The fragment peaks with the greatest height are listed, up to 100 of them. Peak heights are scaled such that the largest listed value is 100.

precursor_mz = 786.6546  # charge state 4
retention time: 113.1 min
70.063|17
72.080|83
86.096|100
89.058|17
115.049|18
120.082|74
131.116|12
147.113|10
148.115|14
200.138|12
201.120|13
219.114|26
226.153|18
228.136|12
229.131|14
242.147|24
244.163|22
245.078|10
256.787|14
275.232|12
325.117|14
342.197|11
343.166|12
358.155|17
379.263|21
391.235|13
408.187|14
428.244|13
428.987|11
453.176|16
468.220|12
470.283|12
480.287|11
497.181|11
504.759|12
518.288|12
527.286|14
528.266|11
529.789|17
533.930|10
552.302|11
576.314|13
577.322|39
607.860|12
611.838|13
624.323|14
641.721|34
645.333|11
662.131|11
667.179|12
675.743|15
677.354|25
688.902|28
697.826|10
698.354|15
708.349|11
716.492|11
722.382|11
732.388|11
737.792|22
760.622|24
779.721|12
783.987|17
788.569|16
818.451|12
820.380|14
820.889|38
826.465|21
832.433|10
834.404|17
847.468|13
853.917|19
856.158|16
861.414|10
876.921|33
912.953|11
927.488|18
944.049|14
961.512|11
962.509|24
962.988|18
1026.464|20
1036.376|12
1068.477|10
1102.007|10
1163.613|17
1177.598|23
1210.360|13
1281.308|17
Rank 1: LQLDKDLPDEDIEDIVAFLNGLTGQFPK
Match probability: 0.90
Theoretical neutral mass: 3142.6074 Da
Bond coverage: 13 of 27
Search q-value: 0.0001
Order not shown by the fragments: L1-Q2, L3-L7, P8-I12, E13-D14, V16-L19, G24-Q25
Annotation: 70.06: Imm-P; 72.08: Imm-V; 86.10: Imm-L/I; 120.08: Imm-F; 147.11: y1; 226.15: y2-H2O; 242.15: b2; 244.16: y2; 391.24: y3; 576.31: y5; 677.35: y6; 698.35: b12++; 820.38: b14++; 826.47: b7; 847.47: y8; 876.92: b15++; 961.51: y9; 1177.60: b21++

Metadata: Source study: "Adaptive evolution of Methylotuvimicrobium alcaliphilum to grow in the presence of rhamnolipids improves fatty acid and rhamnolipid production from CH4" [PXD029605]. Organism(s): Methylotuvimicrobium alcaliphilum 20Z. The proteins had been digested by trypsin. Data were collected on 6550 iFunnel Q-TOF LC/MS.